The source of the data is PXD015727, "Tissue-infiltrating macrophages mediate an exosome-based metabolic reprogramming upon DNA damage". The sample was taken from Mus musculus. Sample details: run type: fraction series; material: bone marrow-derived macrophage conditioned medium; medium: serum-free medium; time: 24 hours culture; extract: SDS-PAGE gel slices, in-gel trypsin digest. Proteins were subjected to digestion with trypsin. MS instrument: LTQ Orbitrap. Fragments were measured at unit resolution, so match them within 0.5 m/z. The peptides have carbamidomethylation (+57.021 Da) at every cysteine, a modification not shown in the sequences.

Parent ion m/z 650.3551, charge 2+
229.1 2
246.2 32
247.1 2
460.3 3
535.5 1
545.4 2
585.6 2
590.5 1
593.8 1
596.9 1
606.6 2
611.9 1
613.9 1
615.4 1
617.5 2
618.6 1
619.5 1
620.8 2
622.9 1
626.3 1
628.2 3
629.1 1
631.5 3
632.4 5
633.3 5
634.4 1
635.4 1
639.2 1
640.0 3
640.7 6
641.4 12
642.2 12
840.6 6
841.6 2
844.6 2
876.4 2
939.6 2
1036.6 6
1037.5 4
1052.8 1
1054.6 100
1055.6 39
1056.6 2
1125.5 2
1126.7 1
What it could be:
- IPGRVSTEVDAR [secure]
Molecular formula: C54H94N18O19; Calculated monoisotopic mass: 1298.6943 Da; Explained intensity: 77%; Bonds covered: 5 of 11; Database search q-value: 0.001; Observed mass: 1298.696 Da; Residues whose order the peaks leave open: I1-P2, G3-R4, V5-E8, A11-R12
Peak labels: y(2) (246.2) | y(4) (460.3) | y(10)++ (545.4) | p-H2O++ (641.4) | p-NH3++ (642.2) | b(8) (840.6) | b(8) 13C (841.6) | y(8) (876.4) | b(9) (939.6) | b(10)-H2O (1036.6) | b(10) (1054.6) | b(10) 13C (1055.6)